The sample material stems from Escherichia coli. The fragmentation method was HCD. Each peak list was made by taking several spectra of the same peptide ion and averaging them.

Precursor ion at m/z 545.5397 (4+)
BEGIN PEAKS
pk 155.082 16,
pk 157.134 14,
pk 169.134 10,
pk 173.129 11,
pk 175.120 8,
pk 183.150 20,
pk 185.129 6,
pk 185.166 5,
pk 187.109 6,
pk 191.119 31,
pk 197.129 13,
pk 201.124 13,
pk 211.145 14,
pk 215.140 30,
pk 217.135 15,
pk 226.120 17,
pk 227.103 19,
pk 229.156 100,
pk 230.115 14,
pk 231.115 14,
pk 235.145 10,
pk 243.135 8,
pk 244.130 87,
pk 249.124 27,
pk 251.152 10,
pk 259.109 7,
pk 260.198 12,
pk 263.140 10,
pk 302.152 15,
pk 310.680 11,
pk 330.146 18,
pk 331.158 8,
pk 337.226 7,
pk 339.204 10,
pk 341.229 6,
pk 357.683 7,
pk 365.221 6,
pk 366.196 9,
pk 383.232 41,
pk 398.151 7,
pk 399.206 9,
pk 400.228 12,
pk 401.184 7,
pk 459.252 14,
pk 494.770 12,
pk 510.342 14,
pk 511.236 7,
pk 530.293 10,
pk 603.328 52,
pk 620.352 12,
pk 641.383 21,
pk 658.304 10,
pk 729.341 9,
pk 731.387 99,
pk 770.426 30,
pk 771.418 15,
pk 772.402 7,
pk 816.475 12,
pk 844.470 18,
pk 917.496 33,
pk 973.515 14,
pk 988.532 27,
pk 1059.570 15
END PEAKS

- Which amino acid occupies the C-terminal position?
  Lysine, written K.

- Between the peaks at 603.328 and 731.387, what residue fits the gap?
  Gap: 128.059 | Match: glutamine (Q) | Residue mass: 128.059

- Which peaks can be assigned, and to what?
  260.198,y2 +LK
510.342,y4 +HI
641.383,y5 +M
770.426,y6 +E
917.496,y7 +F
459.252,y7++
988.532,y8 +A
494.770,y8++
1059.570,y9 +A
530.293,y9++
185.129,b2 +AL
341.229,b3 +R
603.328,b5 +FD
731.387,b6 +Q
366.196,b6++
844.470,b7 +I
973.515,b8 +E
357.683,b6-NH3++
157.134,a2
816.475,a7
398.151,int(EMH)
511.236,int(EMHI)
771.418,y6 isotope

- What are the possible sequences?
  ALRFDQIEFAAFEMHILK (99%)

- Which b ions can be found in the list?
  b2, b3, b5, b6, b7 and b8.

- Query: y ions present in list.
  y2, y4, y5, y6, y7, y8 and y9.